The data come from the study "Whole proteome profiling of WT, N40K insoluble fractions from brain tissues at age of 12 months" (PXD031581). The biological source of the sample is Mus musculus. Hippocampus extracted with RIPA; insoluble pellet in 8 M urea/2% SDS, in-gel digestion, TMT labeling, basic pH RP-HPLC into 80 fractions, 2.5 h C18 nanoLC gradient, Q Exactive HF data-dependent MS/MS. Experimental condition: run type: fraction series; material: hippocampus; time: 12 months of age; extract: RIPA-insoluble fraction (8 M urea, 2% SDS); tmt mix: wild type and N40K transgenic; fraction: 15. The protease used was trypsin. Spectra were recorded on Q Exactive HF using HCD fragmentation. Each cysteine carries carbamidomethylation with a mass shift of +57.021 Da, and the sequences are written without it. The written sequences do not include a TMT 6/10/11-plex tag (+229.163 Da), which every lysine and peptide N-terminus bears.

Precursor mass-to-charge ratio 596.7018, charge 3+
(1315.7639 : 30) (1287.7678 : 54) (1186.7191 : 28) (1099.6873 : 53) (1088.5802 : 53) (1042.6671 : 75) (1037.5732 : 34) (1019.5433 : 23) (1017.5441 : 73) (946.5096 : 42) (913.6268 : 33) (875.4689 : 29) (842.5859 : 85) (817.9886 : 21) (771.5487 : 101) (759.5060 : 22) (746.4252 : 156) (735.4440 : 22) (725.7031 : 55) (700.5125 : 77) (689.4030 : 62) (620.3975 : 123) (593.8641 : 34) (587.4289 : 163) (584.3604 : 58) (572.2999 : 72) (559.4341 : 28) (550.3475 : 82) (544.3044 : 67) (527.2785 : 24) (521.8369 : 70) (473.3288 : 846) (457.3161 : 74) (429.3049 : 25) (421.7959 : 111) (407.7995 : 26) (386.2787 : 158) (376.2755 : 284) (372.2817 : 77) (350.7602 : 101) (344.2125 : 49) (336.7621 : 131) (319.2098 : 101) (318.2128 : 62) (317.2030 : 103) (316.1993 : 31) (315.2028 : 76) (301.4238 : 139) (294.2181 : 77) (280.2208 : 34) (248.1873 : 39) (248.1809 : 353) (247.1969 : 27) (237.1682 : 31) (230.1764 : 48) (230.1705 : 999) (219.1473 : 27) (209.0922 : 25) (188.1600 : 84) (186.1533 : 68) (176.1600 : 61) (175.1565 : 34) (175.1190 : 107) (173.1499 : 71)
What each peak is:
230.17 tag ion
237.17 y2++
294.22 b1++
350.76 b2++
376.28 y1
386.28 b3++
421.80 b4++
457.32 b5++
473.33 y2
521.84 b6++
550.35 b7++
559.43 a1
584.36 y3-H2O
587.43 b1
593.86 b8++
689.40 y4
700.51 b2
746.43 y5
771.55 b3
842.59 b4
875.47 y6
913.63 b5
946.51 y7
1017.54 y8
1042.67 b6
1088.58 y9
1099.69 b7
1186.72 b8
1287.77 a9
1315.76 b9
Proposed sequence: KLAAAEGSEPK
Confidence: secure, 99%
Lower-ranked matches: none
Precursor mass error: +4.2 ppm; Bond coverage: 10 of 10; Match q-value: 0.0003; Measured neutral mass: 1787.084 Da